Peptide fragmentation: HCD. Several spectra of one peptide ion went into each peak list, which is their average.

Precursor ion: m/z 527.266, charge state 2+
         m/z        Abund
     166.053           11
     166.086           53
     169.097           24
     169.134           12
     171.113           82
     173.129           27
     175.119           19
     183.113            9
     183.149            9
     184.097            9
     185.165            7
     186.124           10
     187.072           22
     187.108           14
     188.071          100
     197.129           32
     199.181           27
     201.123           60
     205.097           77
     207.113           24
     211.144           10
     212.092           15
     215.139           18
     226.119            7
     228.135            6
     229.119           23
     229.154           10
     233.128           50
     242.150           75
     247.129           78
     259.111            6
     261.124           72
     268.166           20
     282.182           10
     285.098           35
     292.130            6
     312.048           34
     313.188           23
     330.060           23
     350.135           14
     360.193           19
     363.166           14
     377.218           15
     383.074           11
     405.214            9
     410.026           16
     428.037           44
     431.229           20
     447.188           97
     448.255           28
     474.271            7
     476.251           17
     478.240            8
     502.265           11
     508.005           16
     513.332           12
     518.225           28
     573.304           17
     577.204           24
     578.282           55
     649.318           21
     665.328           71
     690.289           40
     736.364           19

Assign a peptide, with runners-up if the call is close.
GLAYAPYADL
Probability correct: 99%
Not ruled out: nothing close

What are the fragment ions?
ion	m/z
y2	247.129
y5	578.282
y6	649.318
b2	171.113
b3	242.150
b4	405.214
b5	476.251
b6	573.304
b7	736.364
y2-H2O	229.119
a4	377.218
a5	448.255
internal-YAD	350.135
internal-PYAD	447.188

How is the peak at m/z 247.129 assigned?
The m/z 247.129 peak is y2, meaning the last 2 residues (DL), charge 1+.

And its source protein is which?
Isocitrate lyase (aceA, P0A9G6), residues 276 to 285.

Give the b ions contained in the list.
b2, b3, b4, b5, b6 and b7.